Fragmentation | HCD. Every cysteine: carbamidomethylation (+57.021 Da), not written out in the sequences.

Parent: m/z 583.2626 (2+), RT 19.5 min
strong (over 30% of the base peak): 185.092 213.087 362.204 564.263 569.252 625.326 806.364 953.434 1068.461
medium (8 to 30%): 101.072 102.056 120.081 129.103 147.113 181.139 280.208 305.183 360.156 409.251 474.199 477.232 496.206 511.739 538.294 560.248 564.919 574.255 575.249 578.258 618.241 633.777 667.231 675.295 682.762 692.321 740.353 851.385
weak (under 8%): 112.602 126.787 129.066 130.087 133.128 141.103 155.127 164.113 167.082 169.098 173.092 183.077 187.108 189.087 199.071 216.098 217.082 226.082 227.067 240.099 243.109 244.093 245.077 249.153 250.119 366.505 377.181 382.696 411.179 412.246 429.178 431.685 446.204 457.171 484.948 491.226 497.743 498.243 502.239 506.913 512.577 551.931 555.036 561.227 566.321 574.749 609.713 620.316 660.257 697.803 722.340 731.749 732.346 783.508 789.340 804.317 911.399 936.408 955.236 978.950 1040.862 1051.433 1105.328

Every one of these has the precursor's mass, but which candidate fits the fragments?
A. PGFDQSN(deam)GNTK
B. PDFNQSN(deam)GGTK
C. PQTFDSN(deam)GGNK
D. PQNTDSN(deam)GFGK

B (PDFNQSN(deam)GGTK). Matched b and y ions by option: 4 for A, 13 for B, 2 for C and 2 for D.

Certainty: high
Fragment matches:
- imm Q, 101.072
- imm F, 120.081
- y1-H2O, 129.103
- y1-NH3, 130.087
- y1, 147.113
- a2, 185.092
- b2, 213.087
- internal QS, 216.098
- internal NQ, 243.109
- y3, 305.183
- b3, 360.156
- y4, 362.204
- a4, 446.204
- b4-NH3, 457.171
- b4, 474.199
- y5, 477.232
- y6, 564.263
- precursor-H2O++, 574.255
- precursor-NH3++, 574.749
- y7-NH3, 675.295
- y7, 692.321
- y8-NH3, 789.340
- b7, 804.317
- y8, 806.364
- y9-NH3, 936.408
- y9, 953.434
- y10-NH3, 1051.433
- y10, 1068.461